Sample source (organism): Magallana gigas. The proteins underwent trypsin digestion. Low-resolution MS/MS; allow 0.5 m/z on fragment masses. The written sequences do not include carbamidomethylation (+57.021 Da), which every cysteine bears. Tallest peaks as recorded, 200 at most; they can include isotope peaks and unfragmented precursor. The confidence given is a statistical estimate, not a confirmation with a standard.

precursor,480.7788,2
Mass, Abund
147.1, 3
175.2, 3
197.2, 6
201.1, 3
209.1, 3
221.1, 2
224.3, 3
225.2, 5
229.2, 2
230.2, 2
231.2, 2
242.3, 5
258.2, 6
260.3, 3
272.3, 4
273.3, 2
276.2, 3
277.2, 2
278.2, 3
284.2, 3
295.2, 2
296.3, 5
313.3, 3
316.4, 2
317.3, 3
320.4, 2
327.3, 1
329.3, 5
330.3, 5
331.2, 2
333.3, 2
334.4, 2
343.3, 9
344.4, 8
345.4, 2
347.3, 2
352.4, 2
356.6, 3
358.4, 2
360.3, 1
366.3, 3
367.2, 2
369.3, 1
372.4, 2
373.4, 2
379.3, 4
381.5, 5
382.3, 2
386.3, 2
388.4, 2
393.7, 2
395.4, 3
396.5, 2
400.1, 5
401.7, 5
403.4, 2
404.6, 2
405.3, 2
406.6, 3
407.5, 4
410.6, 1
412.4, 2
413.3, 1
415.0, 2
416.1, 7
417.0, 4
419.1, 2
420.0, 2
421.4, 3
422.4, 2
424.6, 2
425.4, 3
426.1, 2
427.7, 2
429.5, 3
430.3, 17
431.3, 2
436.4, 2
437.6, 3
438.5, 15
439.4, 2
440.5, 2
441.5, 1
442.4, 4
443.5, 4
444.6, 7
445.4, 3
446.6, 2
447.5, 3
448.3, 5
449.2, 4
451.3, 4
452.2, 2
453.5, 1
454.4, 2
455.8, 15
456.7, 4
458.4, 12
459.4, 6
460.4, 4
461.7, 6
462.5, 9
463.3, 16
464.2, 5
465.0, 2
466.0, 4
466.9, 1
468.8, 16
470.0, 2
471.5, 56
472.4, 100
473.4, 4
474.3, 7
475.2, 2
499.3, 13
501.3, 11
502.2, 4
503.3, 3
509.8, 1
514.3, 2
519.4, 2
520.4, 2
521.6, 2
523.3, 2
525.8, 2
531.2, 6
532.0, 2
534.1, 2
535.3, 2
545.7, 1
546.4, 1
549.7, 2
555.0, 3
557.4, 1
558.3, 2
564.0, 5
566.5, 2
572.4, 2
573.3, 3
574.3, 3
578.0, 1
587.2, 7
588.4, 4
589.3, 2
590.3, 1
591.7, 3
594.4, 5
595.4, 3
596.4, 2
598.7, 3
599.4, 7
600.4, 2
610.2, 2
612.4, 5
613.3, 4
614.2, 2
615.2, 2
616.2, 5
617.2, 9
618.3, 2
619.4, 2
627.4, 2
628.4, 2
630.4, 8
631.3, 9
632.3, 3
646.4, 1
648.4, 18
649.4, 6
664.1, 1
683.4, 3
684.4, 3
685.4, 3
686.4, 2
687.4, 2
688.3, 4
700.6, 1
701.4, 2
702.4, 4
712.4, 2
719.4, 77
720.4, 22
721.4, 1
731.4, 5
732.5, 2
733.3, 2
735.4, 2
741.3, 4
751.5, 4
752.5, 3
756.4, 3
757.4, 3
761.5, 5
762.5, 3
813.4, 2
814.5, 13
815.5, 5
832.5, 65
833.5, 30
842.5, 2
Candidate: KLAFAPGEK - 99%
Calculated monoisotopic mass: 959.5440 Da
Intensity explained: 35%
Bonds covered: 7 of 8
Neutral mass: 959.543 Da
Residues the ladder does not order: P6-G7
Peak labels: 719.4 = y7 | 832.5 = y8 | 471.5 = prec-H2O++ | 833.5 = y8 isotope | 720.4 = y7 isotope | 648.4 = y6 | 430.3 = y4 | 814.5 = b8 | 501.3 = y5 | 343.3 = b7++ | 631.3 = y6-NH3 | 630.4 = y6-H2O | 649.4 = y6 isotope | 225.2 = b2-NH3 | 502.2 = y5 isotope | 632.3 = y6-NH3 isotope | 313.3 = b3 | 276.2 = y2 | 685.4 = b7 | 147.1 = y1 | 701.4 = y7-H2O | 431.3 = y4 isotope